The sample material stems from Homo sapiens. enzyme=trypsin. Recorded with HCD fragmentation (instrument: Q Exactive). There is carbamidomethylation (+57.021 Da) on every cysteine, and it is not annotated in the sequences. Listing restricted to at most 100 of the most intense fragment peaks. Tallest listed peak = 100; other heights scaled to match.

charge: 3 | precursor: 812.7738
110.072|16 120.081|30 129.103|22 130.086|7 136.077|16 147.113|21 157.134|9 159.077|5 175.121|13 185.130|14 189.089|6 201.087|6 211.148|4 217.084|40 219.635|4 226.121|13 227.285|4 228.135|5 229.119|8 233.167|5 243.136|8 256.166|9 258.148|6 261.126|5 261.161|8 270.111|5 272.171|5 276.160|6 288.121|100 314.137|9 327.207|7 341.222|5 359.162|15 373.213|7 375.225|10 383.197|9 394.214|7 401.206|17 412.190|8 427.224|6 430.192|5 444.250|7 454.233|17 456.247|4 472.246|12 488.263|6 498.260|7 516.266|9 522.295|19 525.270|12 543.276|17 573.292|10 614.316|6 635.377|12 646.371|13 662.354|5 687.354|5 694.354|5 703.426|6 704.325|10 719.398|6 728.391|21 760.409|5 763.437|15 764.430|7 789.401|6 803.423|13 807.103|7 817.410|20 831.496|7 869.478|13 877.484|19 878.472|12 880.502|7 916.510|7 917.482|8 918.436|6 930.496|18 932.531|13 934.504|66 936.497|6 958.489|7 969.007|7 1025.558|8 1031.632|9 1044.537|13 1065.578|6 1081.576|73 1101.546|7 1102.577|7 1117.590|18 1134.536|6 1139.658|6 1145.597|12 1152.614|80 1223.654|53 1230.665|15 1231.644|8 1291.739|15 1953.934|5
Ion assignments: 110.072 = Imm-H, 129.103 = y1-H2O, 130.086 = y1-NH3, 136.077 = Imm-Y, 147.113 = y1, 488.263 = a5, 498.260 = b5-H2O, 516.266 = b5, 573.292 = b11(2+), 646.371 = y11(2+), 694.354 = b13-H2O(2+), 704.325 = b7, 803.423 = b15(2+), 807.103 = precursor-NH3(3+), 817.410 = b8, 831.496 = y7, 930.496 = b9, 932.531 = y8, 1031.632 = y9, 1044.537 = b10, 1117.590 = a11, 1145.597 = b11, 1291.739 = y11
Likeliest peptide: (-17.03)-QGPLHGMLINTPYVTKDLLQSK - probable
Mods: cyclisation to pyroglutamate on the N-terminus | Monoisotopic mass: 2435.2883 Da | Precursor error: +4.6 ppm | Cleavages seen: 10 of 21 | From protein: Acetyl-CoA carboxylase 1 (ACACA, Q13085) | Measured neutral mass: 2435.300 Da